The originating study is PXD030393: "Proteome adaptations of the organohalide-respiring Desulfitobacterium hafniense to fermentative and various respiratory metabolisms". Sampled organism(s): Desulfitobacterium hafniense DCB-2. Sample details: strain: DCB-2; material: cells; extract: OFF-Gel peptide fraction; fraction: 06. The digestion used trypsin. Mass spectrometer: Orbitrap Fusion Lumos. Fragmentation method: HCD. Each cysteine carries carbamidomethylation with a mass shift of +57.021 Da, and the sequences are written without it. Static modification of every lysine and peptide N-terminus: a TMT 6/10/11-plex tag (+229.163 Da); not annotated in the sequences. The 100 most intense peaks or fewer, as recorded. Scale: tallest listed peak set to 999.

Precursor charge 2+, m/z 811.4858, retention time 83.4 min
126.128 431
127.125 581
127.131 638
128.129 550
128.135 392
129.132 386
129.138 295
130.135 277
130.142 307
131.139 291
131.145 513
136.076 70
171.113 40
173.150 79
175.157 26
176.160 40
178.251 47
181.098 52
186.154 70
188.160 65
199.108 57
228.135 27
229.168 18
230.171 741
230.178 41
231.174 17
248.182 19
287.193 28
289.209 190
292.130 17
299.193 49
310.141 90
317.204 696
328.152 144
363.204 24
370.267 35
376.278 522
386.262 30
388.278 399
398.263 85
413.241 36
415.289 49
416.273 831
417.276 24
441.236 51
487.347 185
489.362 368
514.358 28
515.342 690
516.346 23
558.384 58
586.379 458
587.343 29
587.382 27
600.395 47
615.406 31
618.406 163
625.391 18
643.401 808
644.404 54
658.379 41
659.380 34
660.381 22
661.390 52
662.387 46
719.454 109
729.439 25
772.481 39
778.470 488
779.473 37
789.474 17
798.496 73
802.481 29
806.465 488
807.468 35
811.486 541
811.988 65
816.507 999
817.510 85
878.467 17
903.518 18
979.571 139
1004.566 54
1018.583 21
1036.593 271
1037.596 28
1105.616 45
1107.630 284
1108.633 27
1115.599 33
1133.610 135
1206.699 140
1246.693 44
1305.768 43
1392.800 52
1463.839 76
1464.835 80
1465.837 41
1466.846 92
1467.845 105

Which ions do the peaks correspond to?
376.278  y1 +K
489.362  y2 +I
618.406  y3 +E
719.454  y4 +T
816.507  y5 +P
979.571  y6 +Y
1036.593  y7 +G
1107.630  y8 +A
1206.699  y9 +V
1305.768  y10 +V
317.204  b1 +S
416.273  b2 +V
515.342  b3 +V
586.379  b4 +A
643.401  b5 +G
806.465  b6 +Y
903.518  b7 +P
1004.566  b8 +T
1133.610  b9 +E
1246.693  b10 +I
600.395  y3-H2O
798.496  y5-H2O
1018.583  y7-H2O
398.263  b2-H2O
625.391  b5-H2O
1115.599  b9-H2O
289.209  a1
388.278  a2
487.347  a3
558.384  a4
615.406  a5
778.470  a6
1105.616  a9
802.481  p-H2O(2+)
811.486  p(2+)
171.113  int(VA)
181.098  int(PT-H2O)
199.108  int(PT)
228.135  int(VAG)
292.130  int(AGY)
310.141  int(PTE-H2O)
328.152  int(PTE)
441.236  int(PTEI)
136.076  imm. Y
230.171  whole tag
126.128  reporter
127.125  reporter
127.131  reporter
128.129  reporter
128.135  reporter
129.132  reporter
129.138  reporter
130.135  reporter
130.142  reporter
131.139  reporter
131.145  reporter
231.174  whole tag isotope
417.276  b2 isotope
516.346  b3 isotope
587.382  b4 isotope
644.404  b5 isotope
779.473  a6 isotope
807.468  b6 isotope
811.988  p(2+) isotope
817.510  y5 isotope
1037.596  y7 isotope
1108.633  y8 isotope

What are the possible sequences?
SVVAGYPTEIK, 99%